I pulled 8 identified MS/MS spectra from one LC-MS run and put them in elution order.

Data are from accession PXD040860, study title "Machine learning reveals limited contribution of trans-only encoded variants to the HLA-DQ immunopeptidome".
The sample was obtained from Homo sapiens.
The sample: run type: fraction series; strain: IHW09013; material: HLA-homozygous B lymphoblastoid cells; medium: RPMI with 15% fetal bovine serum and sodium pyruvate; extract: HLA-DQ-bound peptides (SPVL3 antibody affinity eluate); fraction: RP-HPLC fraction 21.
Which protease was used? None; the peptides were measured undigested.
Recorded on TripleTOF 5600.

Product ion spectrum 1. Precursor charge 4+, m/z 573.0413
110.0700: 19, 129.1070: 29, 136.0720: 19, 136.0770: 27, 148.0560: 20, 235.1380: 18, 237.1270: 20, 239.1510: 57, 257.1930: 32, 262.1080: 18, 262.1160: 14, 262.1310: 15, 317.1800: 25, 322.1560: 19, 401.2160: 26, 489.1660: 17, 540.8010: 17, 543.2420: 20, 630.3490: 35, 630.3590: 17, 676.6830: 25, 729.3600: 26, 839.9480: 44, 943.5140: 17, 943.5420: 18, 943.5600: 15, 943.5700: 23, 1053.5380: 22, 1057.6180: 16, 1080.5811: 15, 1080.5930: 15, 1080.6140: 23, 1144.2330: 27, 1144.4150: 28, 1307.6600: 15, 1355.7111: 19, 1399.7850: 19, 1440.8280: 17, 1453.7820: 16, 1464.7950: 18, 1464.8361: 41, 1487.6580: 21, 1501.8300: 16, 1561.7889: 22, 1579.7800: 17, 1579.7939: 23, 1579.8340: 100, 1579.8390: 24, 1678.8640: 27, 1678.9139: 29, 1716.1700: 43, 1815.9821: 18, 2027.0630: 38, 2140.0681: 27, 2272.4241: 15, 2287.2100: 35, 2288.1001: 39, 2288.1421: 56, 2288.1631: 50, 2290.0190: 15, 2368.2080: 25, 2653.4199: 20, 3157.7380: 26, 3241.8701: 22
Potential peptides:
  FNWYVDGVEVHNAKTKPRE, 0.99
Modifications: none
Formula: C104H153N29O30
Intensity explained: 21%
Bond coverage: 8 of 18
Ions assigned:
110.0700,immonium H
136.0770,immonium Y
262.1160,b2+
401.2160,y3+
540.8010,y9++
630.3590,y5+
676.6830,y17+++
839.9480,y15++
943.5420,y8+
1080.5930,y9+
1464.7950,y13+
1579.8340,y14+

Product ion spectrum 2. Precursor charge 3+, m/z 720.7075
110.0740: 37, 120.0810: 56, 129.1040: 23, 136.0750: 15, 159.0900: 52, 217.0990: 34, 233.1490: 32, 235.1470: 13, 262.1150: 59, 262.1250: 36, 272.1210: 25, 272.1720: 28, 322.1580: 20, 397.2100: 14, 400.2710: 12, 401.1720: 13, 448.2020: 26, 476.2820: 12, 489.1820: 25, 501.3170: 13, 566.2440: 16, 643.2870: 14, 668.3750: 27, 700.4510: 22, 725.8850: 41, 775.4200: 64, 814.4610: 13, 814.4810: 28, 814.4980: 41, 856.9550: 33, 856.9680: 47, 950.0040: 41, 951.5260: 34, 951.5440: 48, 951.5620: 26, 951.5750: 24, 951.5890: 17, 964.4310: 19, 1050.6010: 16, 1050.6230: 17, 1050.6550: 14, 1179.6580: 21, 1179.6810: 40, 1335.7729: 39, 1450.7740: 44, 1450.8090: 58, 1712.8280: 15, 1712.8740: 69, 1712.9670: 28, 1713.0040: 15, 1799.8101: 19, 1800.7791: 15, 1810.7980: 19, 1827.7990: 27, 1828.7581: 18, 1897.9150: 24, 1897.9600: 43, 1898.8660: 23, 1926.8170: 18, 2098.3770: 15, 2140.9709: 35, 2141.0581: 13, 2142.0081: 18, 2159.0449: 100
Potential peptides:
  FNWYVDGVEVHNAKTKPR, 0.99
Modifications: none
Formula: C99H146N28O27
Intensity explained: 46%
Bond coverage: 13 of 17
Ions assigned:
110.0740,immonium H
120.0810,immonium F
136.0750,immonium Y
159.0900,immonium W
262.1150,b2+
272.1210,int. VDG
272.1720,y2+
400.2710,y3+
401.1720,int. DGVE
448.2020,b3+
476.2820,y8++
501.3170,y4+
668.3750,y12++
700.4510,y6+
725.8850,y13++
775.4200,y14++
814.4810,y7+
856.9550,y15++
950.0040,y16++
951.5440,y8+
964.4310,b8-NH3+
1050.6230,y9+
1179.6580,y10+
1335.7729,y12+
1450.7740,y13+
1712.8740,y15+

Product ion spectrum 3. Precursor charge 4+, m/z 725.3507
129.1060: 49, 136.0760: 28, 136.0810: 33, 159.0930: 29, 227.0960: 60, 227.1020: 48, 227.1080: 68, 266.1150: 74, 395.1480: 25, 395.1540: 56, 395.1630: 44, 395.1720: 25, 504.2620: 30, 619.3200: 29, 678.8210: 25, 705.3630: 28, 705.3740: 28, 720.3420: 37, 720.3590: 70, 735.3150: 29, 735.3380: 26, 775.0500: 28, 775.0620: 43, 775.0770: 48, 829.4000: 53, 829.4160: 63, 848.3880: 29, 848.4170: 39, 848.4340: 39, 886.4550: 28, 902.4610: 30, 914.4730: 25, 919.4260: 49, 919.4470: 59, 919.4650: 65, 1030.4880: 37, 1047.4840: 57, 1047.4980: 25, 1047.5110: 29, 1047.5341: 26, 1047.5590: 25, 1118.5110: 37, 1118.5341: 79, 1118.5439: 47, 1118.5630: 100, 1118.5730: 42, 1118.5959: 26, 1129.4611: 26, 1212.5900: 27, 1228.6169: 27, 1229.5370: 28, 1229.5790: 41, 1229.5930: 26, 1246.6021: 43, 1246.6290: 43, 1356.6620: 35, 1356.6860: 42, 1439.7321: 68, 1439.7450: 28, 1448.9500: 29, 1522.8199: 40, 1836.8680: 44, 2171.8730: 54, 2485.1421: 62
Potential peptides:
  EGPEYWDRNTQIYKAQAQTDRESL, 0.99
Modifications: none
Formula: C125H188N36O44
Intensity explained: 32%
Bond coverage: 13 of 23
Protein: HLA class I histocompatibility antigen, B alpha chain (HLA-B, P01889)
Organism: Homo sapiens
Ions assigned:
136.0760,immonium Y
159.0930,immonium W
266.1150,b3-H2O+
395.1540,b4-H2O+
504.2620,y4+
619.3200,y5+
705.3630,y12++
720.3590,y6+
775.0500,y19+++
829.4000,y20+++
848.4170,y7+
919.4470,y8+
1030.4880,y9-NH3+
1047.5110,y9+
1118.5439,y10+
1129.4611,b9-H2O+
1228.6169,y11-H2O+
1229.5930,y11-NH3+
1246.6290,y11+
1356.6620,y22++
1522.8199,y13+

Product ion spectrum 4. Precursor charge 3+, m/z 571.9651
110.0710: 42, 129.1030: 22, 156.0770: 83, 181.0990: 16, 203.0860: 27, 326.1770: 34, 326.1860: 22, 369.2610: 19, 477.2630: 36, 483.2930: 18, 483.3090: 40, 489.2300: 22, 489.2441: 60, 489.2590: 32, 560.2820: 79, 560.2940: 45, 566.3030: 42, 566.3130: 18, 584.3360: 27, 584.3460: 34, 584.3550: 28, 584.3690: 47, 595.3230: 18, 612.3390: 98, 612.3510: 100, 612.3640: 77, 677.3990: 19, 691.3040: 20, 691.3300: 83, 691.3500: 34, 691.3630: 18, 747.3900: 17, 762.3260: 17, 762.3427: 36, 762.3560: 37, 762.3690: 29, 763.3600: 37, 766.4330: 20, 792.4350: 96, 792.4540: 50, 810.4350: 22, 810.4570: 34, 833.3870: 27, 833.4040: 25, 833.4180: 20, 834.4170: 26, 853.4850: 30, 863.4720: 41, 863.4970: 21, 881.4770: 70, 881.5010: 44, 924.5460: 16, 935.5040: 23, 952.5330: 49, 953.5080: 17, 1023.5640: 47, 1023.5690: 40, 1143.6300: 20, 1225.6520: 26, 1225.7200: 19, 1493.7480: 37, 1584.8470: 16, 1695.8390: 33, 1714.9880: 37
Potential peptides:
  RVINEPTAAAMAYGLH, 0.99
Modifications: none
Formula: C75H120N22O22S
Intensity explained: 50%
Bond coverage: 11 of 15
Protein: Heat shock 70 kDa protein 13 (HSPA13, P48723)
Organism: Homo sapiens
Ions assigned:
110.0710,immonium H
156.0770,y1+
203.0860,int. AM
326.1860,y3+
369.2610,b3+
483.3090,b4+
489.2441,y4+
560.2820,y5+
566.3030,parent-NH3+++
584.3550,a5+
595.3230,b5-NH3+
612.3510,b5+
691.3300,y6+
762.3560,y7+
792.4350,b7-H2O+
810.4570,b7+
833.4040,y8+
834.4170,y8+ M+1
853.4850,a8+
863.4720,b8-H2O+
881.4770,b8+
924.5460,a9+
935.5040,b9-NH3+
952.5330,b9+
1023.5640,b10+
1225.6520,b12+

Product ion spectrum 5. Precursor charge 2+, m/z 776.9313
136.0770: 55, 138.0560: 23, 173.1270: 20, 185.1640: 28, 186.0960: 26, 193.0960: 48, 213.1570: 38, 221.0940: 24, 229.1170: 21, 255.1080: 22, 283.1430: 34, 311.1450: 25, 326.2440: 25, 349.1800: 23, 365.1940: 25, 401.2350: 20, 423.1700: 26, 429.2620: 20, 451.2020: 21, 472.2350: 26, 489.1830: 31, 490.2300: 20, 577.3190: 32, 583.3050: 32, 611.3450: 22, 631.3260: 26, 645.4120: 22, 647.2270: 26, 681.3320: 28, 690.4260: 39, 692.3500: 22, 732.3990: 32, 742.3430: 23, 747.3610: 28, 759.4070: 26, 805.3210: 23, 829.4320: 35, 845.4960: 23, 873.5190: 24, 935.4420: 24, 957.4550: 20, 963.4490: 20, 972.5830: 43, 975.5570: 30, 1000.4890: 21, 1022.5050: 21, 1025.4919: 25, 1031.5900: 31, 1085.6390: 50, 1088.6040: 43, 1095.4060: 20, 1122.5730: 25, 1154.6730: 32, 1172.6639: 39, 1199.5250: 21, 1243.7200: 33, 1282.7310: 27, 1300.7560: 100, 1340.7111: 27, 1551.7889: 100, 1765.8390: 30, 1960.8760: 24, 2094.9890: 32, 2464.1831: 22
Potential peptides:
  VIILNHPGQISAGYA, 0.99
Modifications: none
Formula: C71H113N19O20
Intensity explained: 35%
Bond coverage: 10 of 14
Ions assigned:
136.0770,immonium Y
185.1640,a2+
213.1570,b2+
283.1430,int. PGQ
326.2440,b3+
365.1940,int. LNH
690.4260,b6+
692.3500,y7-NH3+
732.3990,b14++
972.5830,b9+
1000.4890,y10+
1085.6390,b10+
1154.6730,b11-H2O+
1172.6639,b11+
1243.7200,b12+
1282.7310,b13-H2O+
1300.7560,b13+
1340.7111,y13+

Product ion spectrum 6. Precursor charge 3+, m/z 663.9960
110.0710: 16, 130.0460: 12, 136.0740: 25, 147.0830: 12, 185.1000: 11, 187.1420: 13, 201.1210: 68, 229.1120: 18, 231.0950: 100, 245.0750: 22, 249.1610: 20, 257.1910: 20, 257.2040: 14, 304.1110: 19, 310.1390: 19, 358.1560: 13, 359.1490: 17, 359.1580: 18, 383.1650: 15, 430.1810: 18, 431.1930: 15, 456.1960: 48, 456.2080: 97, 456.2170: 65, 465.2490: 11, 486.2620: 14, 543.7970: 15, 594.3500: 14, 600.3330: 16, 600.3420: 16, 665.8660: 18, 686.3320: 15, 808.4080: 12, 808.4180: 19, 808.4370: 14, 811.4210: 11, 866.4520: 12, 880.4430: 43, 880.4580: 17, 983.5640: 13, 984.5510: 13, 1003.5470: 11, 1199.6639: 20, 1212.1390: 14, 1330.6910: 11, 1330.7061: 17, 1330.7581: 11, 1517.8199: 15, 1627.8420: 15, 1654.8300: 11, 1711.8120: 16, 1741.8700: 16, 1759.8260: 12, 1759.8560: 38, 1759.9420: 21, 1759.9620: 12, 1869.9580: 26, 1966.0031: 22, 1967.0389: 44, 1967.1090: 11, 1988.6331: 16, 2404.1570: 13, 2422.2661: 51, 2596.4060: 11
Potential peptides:
  DLVHNTRIHLMPSMNPD, 0.90
Modifications: none
Formula: C84H136N26O26S2
Intensity explained: 31%
Bond coverage: 6 of 16
Protein: Carboxypeptidase D (CPD, O75976)
Organism: Homo sapiens
Ions assigned:
110.0710,immonium H
201.1210,a2+
229.1120,b2+
231.0950,y2+
430.1810,int. PSMN
465.2490,b4+
543.7970,b9++
600.3330,b10++
665.8660,b11++
880.4430,b15++
1199.6639,b10+
1330.7061,b11+
1627.8420,b14-H2O+
1741.8700,b15-H2O+
1759.8560,b15+

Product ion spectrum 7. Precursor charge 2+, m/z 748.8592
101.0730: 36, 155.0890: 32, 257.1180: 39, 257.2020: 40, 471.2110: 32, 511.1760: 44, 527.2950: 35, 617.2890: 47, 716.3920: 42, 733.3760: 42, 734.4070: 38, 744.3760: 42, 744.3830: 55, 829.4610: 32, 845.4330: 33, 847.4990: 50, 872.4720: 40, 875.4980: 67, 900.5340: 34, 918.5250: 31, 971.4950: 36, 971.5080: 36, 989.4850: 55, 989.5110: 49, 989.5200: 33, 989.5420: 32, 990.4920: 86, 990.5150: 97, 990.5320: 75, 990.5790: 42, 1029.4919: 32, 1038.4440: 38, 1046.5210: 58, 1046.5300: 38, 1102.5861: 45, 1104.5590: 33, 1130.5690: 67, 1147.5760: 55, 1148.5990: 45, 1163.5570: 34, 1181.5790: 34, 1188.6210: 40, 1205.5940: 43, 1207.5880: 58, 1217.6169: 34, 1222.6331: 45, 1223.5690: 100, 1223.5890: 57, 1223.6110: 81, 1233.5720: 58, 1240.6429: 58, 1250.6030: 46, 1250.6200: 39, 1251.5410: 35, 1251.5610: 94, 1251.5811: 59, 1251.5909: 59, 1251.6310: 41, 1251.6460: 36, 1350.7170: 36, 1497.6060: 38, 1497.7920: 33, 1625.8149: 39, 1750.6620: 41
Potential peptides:
  EQLRAYLDGTCVE, 0.90
Modifications: none
Formula: C63H101N17O23S
Intensity explained: 14%
Bond coverage: 4 of 12
Protein: HLA class I histocompatibility antigen, A alpha chain (HLA-A, P04439)
Organism: Homo sapiens
Ions assigned:
101.0730,immonium Q
527.2950,b4+
617.2890,b11-NH3++
744.3760,b6-NH3+
971.4950,b8-H2O+
989.5110,b8+
1029.4919,b9-NH3+
1046.5300,b9+
1147.5760,b10+
1233.5720,b11-NH3+

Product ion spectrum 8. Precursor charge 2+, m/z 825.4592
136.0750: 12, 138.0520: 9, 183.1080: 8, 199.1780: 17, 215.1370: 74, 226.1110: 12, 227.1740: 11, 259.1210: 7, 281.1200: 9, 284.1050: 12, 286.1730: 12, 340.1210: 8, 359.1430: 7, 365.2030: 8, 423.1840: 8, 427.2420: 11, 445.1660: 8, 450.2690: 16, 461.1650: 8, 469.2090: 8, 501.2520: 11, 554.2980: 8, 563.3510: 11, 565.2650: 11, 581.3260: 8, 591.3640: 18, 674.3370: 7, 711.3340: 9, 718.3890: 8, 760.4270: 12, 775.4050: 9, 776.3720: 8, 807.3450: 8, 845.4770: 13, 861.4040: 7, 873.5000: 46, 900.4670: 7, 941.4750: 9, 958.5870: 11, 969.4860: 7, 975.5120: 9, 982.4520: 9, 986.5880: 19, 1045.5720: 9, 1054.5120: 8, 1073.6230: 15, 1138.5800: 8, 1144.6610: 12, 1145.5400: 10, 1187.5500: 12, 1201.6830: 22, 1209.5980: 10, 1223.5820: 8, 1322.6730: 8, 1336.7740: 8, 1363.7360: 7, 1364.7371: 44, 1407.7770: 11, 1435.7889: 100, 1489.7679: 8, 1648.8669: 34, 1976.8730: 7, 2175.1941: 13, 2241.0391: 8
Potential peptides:
  IILNHPGQISAGYAPV, 0.99
Modifications: none
Formula: C76H120N20O21
Intensity explained: 52%
Bond coverage: 9 of 15
Ions assigned:
136.0750,immonium Y
199.1780,a2+
215.1370,y2+
227.1740,b2+
286.1730,y3+
554.2980,int. PGQISA
591.3640,b5+
674.3370,b13-NH3++
718.3890,b14++
760.4270,y15-NH3++
873.5000,b8+
958.5870,a9+
986.5880,b9+
1073.6230,b10+
1144.6610,b11+
1201.6830,b12+
1364.7371,b13+
1407.7770,a14+
1435.7889,b14+